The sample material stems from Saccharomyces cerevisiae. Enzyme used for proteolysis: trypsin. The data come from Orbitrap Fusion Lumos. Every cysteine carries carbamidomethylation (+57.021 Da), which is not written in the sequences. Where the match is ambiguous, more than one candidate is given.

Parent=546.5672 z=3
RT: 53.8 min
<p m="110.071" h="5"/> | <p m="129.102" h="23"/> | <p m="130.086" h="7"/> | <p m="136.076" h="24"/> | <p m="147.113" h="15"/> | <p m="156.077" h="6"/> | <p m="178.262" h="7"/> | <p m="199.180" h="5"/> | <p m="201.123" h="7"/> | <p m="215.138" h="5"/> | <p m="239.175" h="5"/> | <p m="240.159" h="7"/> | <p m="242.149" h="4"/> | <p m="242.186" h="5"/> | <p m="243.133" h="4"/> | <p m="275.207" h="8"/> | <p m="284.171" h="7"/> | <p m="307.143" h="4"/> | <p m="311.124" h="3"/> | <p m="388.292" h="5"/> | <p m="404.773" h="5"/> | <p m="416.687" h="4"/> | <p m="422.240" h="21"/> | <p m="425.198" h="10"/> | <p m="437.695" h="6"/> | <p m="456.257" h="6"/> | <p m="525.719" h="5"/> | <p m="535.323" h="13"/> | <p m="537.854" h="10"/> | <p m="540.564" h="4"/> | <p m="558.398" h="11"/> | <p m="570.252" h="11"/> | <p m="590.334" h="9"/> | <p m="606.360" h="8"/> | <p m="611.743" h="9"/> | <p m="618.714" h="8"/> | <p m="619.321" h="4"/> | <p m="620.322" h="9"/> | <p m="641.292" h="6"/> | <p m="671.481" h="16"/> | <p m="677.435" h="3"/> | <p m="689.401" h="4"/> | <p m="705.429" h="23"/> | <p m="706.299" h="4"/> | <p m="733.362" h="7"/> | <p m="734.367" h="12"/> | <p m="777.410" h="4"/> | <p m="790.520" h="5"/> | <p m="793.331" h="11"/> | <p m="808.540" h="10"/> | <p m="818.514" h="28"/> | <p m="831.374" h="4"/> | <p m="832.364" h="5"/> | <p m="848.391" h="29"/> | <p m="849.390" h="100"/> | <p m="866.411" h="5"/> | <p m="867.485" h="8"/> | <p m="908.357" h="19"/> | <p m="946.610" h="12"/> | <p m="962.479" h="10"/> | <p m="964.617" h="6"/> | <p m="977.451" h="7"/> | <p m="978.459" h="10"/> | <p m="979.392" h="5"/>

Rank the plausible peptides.
QSSLGDAADSCFDHK, confident, 99%

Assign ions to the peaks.
110.07 is imm(H) | 129.10 is y1-H2O | 130.09 is y1-NH3 | 147.11 is y1 | 284.17 is y2 | 525.72 is y9++ | 540.56 is parent-H2O+++ | 570.25 is b6-H2O | 611.74 is y11++ | 641.29 is b7-H2O | 706.30 is y5 | 793.33 is y6 | 908.36 is y7 | 979.39 is y8

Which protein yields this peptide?
Increasing suppression factor 1 (ISF1, P32488), residues 133 to 147.

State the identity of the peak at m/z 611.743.
m/z 611.743 is due to y11++, that is, the last 11 residues (GDAADSCFDHK), charge 2+.

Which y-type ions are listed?
y1, y2, y5, y6, y7, y8, y9 and y11.

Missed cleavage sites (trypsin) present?
Count: 0.